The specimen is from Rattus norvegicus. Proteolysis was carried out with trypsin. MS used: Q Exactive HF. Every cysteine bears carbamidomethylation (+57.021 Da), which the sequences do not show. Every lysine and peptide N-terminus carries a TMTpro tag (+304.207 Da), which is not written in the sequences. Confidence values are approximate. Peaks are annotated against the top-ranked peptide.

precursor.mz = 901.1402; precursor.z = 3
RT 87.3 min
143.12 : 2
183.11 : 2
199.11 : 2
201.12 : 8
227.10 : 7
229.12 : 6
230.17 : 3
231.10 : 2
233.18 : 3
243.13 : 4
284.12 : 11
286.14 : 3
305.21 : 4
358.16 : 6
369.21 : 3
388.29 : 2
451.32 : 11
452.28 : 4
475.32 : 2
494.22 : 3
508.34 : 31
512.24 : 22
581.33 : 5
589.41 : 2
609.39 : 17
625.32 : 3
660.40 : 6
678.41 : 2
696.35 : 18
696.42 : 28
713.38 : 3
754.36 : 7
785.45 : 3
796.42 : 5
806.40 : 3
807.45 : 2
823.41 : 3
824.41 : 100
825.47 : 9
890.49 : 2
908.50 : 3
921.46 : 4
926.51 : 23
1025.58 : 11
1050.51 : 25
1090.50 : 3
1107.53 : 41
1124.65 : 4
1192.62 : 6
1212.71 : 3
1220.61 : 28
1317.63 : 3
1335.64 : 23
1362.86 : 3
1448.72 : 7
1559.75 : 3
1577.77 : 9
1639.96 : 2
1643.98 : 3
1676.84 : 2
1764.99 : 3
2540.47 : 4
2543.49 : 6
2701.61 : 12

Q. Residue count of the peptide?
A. The peptide has 19 residues.

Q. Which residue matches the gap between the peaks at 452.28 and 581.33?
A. Taking the difference yields 129.05, in agreement with glutamate (E), residue mass 129.04.

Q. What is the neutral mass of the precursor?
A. 2700.399 Da, found by subtracting 1.00728 from the m/z and multiplying the difference by 3.

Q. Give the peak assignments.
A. 451.32 [y1], 508.34 [y2], 609.39 [y3], 696.42 [y4], 825.47 [y5], 926.51 [y6], 1025.58 [y7], 1124.65 [y8], 452.28 [b1], 581.33 [b2], 696.35 [b3], 824.41 [b4], 921.46 [b5], 1050.51 [b6], 1107.53 [b7], 1220.61 [b8], 1335.64 [b9], 1448.72 [b10], 1577.77 [b11], 1676.84 [b12], 678.41 [y4-H2O], 807.45 [y5-H2O], 908.50 [y6-H2O], 806.40 [b4-H2O], 1090.50 [b7-NH3], 1317.63 [b9-H2O], 1559.75 [b11-H2O], 796.42 [a4], 1192.62 [a8], 183.11 [int. VT-H2O], 199.11 [int. PE-CO], 201.12 [int. VT], 227.10 [int. PE], 229.12 [int. ID], 231.10 [int. TE], 243.13 [int. LE], 284.12 [int. PEG], 286.14 [int. GID], 358.16 [int. DLE], 512.24 [int. PEGID], 625.32 [int. PEGIDL], 305.21 [cleaved tag]

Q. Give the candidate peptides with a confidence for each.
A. FEDQPEGIDLEVVTESTGK
Reliability: 99%

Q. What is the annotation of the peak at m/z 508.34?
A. The annotation at m/z 508.34 is y2, which stands for the last 2 residues (GK), charge 1+.

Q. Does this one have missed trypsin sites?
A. None were missed.